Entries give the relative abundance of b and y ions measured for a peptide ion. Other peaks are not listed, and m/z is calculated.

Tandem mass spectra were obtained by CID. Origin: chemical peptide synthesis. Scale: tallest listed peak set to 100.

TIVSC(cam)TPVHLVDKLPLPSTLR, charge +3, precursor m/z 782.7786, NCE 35
314.207 ... 3 <b3>; 392.240 ... 1 <y7^2+>; 401.239 ... 2 <b4>;
448.782 ... 4 <y8^2+>; 512.829 ... 9 <y9^2+>; 554.795 ... 1 <b10^2+>;
561.270 ... 1 <b5>; 570.343 ... 2 <y10^2+>; 573.336 ... 12 <y5>;
619.877 ... 2 <y11^2+>; 661.842 ... 4 <b12^2+>; 662.318 ... 3 <b6>;
676.419 ... 5 <y12^2+>; 686.420 ... 2 <y6>; 725.890 ... 9 <b13^2+>;
744.948 ... 5 <y13^2+>; 759.371 ... 2 <b7>; 843.009 ... 18 <y15^2+>;
858.439 ... 2 <b8>; 887.500 ... 5 <b16^2+>; 893.533 ... 18 <y16^2+>;
896.556 ... 7 <y8>; 973.548 ... 21 <y17^2+>; 995.498 ... 2 <b9>;
1017.064 ... 73 <y18^2+>; 1024.651 ... 3 <y9>; 1030.066 ... 2 <b19^2+>;
1066.598 ... 100 <y19^2+>; 1086.609 ... 1 <b20^2+>; 1108.582 ... 4 <b10>;
1139.678 ... 2 <y10>; 1207.650 ... 4 <b11>; 1322.677 ... 5 <b12>;
1450.772 ... 2 <b13>

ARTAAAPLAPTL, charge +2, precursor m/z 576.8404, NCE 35
233.150 ... 3 <y2>; 330.202 ... 47 <y3>; 401.239 ... 7 <y4>;
412.243 ... 4 <b9^2+>; 460.769 ... 3 <b10^2+>; 471.267 ... 4 <b5>;
511.293 ... 15 <b11^2+>; 541.322 ... 2 <y11^2+>; 542.305 ... 23 <b6>;
611.376 ... 20 <y6>; 682.413 ... 4 <y7>; 752.441 ... 11 <b8>;
753.451 ... 4 <y8>; 823.478 ... 100 <b9>; 824.488 ... 37 <y9>;
925.535 ... 1 <y10>

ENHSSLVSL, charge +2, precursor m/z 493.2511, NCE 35
219.134 ... 70 <y2>; 318.202 ... 6 <y3>; 371.708 ... 2 <y7^2+>;
384.188 ... 4 <b7^2+>; 427.704 ... 26 <b8^2+>; 428.730 ... 7 <y8^2+>;
431.286 ... 1 <y4>; 468.184 ... 1 <b4>; 555.216 ... 2 <b5>;
668.300 ... 11 <b6>; 742.409 ... 1 <y7>; 767.368 ... 100 <b7>;
854.400 ... 15 <b8>